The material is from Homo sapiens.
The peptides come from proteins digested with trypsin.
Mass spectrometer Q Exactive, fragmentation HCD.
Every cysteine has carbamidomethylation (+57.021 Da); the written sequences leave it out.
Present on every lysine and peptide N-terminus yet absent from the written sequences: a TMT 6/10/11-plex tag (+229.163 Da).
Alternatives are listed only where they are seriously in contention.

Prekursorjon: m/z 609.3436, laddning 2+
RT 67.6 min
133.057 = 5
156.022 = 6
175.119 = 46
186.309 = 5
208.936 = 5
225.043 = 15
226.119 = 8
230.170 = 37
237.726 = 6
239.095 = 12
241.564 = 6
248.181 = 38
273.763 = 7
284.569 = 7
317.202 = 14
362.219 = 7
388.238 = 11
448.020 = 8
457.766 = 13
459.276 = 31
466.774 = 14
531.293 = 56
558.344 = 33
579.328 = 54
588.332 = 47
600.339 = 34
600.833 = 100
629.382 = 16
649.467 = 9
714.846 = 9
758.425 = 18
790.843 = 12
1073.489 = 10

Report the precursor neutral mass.
1216.673 Da, i.e. (m/z − 1.00728) × 2.

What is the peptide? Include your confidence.
SAAVAERER
Match confidence: 99%

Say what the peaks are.
prec-NH3++ 600.833, y1+ 175.119, intact tag 230.170, prec-H2O++ 600.339, b4+ 558.344, b3+ 459.276, b6+ 758.425, b5+ 629.382, b1+ 317.202, b7++ 457.766, b2+ 388.238